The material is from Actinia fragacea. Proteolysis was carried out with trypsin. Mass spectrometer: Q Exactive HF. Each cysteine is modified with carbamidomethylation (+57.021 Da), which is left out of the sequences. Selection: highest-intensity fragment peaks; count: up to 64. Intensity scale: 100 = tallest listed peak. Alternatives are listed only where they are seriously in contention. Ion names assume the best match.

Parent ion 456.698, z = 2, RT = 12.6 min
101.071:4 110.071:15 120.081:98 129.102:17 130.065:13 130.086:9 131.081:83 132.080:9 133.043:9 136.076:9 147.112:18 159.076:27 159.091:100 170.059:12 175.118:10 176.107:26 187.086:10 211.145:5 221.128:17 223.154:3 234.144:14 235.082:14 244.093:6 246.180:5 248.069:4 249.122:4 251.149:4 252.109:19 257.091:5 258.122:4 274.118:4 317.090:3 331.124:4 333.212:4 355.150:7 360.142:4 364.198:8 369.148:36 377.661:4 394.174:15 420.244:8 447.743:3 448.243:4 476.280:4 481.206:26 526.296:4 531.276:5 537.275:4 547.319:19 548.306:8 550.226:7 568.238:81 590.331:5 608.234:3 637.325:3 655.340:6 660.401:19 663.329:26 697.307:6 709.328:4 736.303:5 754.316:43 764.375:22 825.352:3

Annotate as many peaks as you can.
* 147.112 = y1 +K
* 234.144 = y2 +S
* 394.174 = y3 +C
* 481.206 = y4 +S
* 568.238 = y5 +S
* 754.316 = y6 +W
* 377.661 = y6++
* 825.352 = y7 +A
* 159.076 = b2 +SA
* 129.102 = y1-H2O
* 130.086 = y1-NH3
* 550.226 = y5-H2O
* 736.303 = y6-H2O
* 369.148 = y6-NH3++
* 131.081 = a2
* 248.069 = internal SC
* 258.122 = internal AW
* 274.118 = internal WS
* 133.043 = immonium C(cam)
* 159.091 = immonium W

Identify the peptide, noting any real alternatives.
SAWSSCSK, 99%

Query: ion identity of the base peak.
m/z 159.091 is assigned as immonium W, that is, the immonium ion of tryptophan.